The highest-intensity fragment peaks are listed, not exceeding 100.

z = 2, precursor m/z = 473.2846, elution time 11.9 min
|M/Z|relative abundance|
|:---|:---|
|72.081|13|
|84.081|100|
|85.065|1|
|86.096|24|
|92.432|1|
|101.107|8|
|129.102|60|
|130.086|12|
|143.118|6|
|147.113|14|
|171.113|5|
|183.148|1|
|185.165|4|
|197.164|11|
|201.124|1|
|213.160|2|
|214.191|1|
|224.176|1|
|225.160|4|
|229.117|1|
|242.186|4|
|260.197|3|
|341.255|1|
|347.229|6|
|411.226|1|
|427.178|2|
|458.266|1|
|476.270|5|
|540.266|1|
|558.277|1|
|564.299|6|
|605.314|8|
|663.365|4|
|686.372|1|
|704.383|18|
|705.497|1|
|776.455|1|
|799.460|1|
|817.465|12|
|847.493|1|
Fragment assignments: imm. V (72.081) | imm. K-NH3 (84.081) | imm. L/I (86.096) | a1 (101.107) | y1-H2O (129.102) | y1-NH3 (130.086) | y1 (147.113) | a2 (214.191) | b2-H2O (224.176) | b2-NH3 (225.160) | b2 (242.186) | y2 (260.197) | b3 (341.255) | y3 (347.229) | y4-H2O (458.266) | y4 (476.270) | y5 (605.314) | b6 (686.372) | y6 (704.383) | b7 (799.460) | y7 (817.465)
Interpretation: KLVEESLK
Certainty: 99%
Other contenders: none close
PTMs: none
Chemical formula: C42H76N10O14
Monoisotopic mass: 944.5542 Da
Matched intensity: 85%
Bond coverage: 7 of 7
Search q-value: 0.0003
Protein's organism: Helicobacter pylori
Stretches of unproven order: none

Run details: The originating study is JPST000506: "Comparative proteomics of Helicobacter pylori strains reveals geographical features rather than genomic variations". Sample conditions: organism: Helicobacter pylori. Digestion: trypsin.